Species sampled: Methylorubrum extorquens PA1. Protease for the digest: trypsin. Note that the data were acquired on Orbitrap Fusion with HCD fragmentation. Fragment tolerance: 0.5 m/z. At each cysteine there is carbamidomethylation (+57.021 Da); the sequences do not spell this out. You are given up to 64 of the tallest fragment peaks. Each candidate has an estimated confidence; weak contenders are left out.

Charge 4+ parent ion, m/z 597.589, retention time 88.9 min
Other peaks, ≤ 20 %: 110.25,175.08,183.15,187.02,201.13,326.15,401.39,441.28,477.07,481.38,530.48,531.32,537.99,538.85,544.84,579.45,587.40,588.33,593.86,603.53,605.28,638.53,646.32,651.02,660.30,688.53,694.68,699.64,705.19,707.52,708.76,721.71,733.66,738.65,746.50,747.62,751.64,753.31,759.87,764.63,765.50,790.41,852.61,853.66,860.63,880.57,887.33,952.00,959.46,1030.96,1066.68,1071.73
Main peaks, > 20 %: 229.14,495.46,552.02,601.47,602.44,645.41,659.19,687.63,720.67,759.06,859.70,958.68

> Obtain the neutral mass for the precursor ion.
The calculation (m/z − 1.00728) × 4 returns 2386.327 Da.

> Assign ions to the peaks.
y1 +R 175.08, y3 +LI 401.39, y4 +E 530.48, y5 +D 645.41, y6 +T 746.50, y7 +L 859.70, y8 +V 958.68, y9 +L 1071.73, y10++ +H 605.28, y12++ +EA 705.19, y13++ +G 733.66, y18++ 1030.96, y18+++ 687.63, y19+++ +V 720.67, y20+++ +D 759.06, b2 +ID 229.14, b12++ 659.19, a2 or y3++ 201.13, Imm-H 110.25, y4 isotope 531.32, y5 isotope 646.32, y6 isotope 747.62, y7 isotope 860.63

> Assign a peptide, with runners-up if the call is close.
IDVPLRDLGEAHLVLTDELIR, 99%

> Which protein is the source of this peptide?
Ribosome maturation factor RimP (rimP, A9W685), residues 154 to 174.